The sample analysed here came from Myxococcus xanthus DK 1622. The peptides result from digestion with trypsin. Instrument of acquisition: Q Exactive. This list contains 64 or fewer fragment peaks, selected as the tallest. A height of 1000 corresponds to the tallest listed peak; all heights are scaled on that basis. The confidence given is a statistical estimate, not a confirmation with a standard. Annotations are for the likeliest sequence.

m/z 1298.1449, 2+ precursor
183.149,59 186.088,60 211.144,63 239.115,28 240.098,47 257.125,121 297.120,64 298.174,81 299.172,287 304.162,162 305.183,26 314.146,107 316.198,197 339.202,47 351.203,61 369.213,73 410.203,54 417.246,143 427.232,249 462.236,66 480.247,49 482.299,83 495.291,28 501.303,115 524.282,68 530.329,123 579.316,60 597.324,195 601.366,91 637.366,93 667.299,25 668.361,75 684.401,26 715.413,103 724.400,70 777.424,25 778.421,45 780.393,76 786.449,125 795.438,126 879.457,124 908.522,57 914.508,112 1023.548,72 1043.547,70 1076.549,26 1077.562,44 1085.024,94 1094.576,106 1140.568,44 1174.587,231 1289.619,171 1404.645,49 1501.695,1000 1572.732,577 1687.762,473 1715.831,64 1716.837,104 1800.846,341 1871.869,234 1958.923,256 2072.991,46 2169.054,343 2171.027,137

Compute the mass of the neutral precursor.
The value is 2594.275 Da, the product of (m/z − 1.00728) and 2.

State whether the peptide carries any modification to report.
The answer is no.

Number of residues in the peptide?
Residues: 24.

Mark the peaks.
y2	304.162
y3	417.246
y4	530.329
y5	601.366
y6	715.413
y7	786.449
y8	914.508
y9	1043.547
y10	1174.587
y11	1289.619
y12	1404.645
y13	1501.695
y14	1572.732
y15	1687.762
y16	1800.846
y17	1871.869
y18	1958.923
y20	2169.054
y20++	1085.024
b3	299.172
b4	427.232
b5	524.282
b6	637.366
b7	724.400
b8	795.438
b9	908.522
b10	1023.548
b11	1094.576
b4-NH3	410.203
b8-H2O	777.424
b11-NH3	1077.562
internal PL-CO	183.149
internal GQ	186.088
internal PL	211.144
internal QQ	257.125
internal PLS	298.174
internal GQQ	314.146
internal QPL	339.202
internal PLSA	369.213
internal PLSAL	482.299
internal PLSALD	597.324

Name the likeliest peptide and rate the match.
LGQQPLSALDAPDDMEQANALIER
Probability correct: 0.99

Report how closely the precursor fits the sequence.
By calculation the m/z is 1298.1396, which means an error of +4.1 ppm.

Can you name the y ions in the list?
y2, y3, y4, y5, y6, y7, y8, y9, y10, y11, y12, y13, y14, y15, y16, y17, y18 and y20.

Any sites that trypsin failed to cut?
Count: 0.